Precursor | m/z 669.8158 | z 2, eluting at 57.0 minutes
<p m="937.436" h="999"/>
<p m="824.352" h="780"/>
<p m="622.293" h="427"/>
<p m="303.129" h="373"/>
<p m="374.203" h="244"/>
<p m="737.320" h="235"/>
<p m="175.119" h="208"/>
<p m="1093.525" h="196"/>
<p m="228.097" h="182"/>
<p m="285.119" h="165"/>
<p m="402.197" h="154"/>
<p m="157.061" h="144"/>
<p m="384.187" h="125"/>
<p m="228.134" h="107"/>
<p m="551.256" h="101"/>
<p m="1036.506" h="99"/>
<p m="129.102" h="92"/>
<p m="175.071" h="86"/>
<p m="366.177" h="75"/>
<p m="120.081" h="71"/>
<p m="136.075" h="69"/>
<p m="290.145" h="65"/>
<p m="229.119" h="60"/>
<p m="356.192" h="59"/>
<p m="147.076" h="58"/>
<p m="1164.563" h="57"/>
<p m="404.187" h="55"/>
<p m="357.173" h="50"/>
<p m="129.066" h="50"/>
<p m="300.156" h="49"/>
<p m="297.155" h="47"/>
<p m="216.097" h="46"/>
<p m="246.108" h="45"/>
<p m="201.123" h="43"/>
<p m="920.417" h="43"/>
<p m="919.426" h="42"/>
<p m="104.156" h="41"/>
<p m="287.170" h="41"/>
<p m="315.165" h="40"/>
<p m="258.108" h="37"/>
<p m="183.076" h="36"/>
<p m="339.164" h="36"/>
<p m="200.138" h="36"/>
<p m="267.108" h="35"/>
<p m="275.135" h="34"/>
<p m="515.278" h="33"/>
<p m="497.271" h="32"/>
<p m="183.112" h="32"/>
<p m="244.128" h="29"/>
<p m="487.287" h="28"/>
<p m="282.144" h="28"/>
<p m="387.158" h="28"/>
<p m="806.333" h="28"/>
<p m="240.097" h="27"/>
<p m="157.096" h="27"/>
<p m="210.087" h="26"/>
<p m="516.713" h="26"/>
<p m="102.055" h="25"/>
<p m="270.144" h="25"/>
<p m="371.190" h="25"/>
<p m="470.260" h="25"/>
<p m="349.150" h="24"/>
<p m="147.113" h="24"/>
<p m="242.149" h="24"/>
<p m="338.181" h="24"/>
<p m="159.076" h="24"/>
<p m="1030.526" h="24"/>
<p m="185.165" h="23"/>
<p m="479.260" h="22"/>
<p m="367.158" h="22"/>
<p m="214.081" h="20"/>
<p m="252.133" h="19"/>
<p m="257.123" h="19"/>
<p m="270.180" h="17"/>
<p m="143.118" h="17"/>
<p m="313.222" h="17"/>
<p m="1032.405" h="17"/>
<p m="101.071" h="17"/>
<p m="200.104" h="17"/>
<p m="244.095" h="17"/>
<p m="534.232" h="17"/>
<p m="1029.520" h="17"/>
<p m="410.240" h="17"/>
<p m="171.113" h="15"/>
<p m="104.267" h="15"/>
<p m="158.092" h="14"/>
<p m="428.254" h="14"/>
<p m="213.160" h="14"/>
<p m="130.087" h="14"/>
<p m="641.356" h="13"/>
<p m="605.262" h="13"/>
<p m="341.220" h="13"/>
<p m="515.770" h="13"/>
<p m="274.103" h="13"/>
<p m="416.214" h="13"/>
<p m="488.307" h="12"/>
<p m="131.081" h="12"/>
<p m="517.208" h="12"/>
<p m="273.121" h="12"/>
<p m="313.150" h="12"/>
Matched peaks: y(1) = 175.119 | y(2) = 290.145 | y(3) = 404.187 | y(4) = 551.256 | y(5) = 622.293 | y(6) = 737.320 | y(7) = 824.352 | y(8) = 937.436 | y(9) = 1036.506 | y(10) = 1093.525 | y(11) = 1164.563 | b(2) = 175.071 | b(3) = 246.108 | b(4) = 303.129 | b(5) = 402.197 | b(6) = 515.278 | y(1)-NH3 = 158.092 | y(2)-NH3 = 273.121 | y(3)-NH3 = 387.158 | y(4)-NH3 = 534.232 | y(5)-NH3 = 605.262 | y(8)-H2O = 919.426 | y(8)-NH3 = 920.417 | b(2)-H2O = 157.061 | b(3)-H2O = 228.097 | b(4)-H2O = 285.119 | b(5)-H2O = 384.187 | b(6)-H2O = 497.271 | a(2) = 147.076 | a(4) = 275.135 | a(5) = 374.203 | a(6) = 487.287 | internal-AG-CO = 101.071 | internal-AG = 129.066 | internal-GV-CO = 129.102 | internal-SA-CO = 131.081 | internal-GV = 157.096 | internal-SA = 159.076 | internal-LS-H2O = 183.112 | internal-VL-CO = 185.165 | internal-LS = 201.123 | internal-VL = 213.160 | internal-SAG = 216.097 | internal-AGV = 228.134 | internal-GVL = 270.180 | internal-SDA = 274.103 | internal-SAGV = 315.165 | internal-AGVL = 341.220 | Imm-F = 120.081
Leading candidate: SSAGVLSDAFNDR (confidence 0.99)
Explained intensity: 80% | Bonds covered: 11 of 12 | Species: Segatella baroniae | Measured neutral mass: 1337.617 Da | Stretches of unproven order: none

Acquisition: Species: Segatella baroniae B14. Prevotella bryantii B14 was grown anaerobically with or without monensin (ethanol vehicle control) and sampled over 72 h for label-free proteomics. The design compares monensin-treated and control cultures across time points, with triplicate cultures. Sample conditions: strain: B14; material: cells; medium: M2-B. Enzyme used for proteolysis: trypsin. Measured on Q Exactive HF (HCD).